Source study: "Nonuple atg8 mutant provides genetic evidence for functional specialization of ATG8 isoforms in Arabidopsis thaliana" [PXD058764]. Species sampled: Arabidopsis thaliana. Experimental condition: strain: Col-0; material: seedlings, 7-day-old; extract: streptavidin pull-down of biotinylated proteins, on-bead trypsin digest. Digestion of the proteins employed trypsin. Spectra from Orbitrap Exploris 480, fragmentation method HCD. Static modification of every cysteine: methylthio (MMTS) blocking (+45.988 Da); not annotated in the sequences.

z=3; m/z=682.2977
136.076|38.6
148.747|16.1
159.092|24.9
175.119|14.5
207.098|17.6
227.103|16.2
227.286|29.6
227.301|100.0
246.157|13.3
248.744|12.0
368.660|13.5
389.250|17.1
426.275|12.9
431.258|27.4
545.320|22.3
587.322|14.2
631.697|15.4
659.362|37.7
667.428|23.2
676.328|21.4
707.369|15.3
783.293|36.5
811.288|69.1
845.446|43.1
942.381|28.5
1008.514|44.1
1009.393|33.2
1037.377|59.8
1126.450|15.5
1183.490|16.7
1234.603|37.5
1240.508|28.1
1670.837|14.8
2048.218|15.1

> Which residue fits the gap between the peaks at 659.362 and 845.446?
Measured gap 186.084 versus residue mass 186.079: a match to tryptophan (W).

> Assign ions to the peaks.
175.119 (y1 +R), 246.157 (y2 +A), 545.320 (y4 +WL), 659.362 (y5 +N), 845.446 (y6 +W), 1008.514 (y7 +Y), 1234.603 (y9 +PE), 811.288 (b6), 1037.377 (b8 +PE), 783.293 (a6), 1009.393 (a8), 227.103 (internal EP), 136.076 (Y immonium), 159.092 (W immonium)

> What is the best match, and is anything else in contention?
RDFCNEPEYWNWLAR [99%]

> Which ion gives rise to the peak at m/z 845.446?
For m/z 845.446, the assignment is y6: the last 6 residues (WNWLAR), charge 1+.

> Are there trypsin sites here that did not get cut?
Total missed: 1 (after R1).

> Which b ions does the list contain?
b6 and b8.

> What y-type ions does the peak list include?
y1, y2, y4, y5, y6, y7 and y9.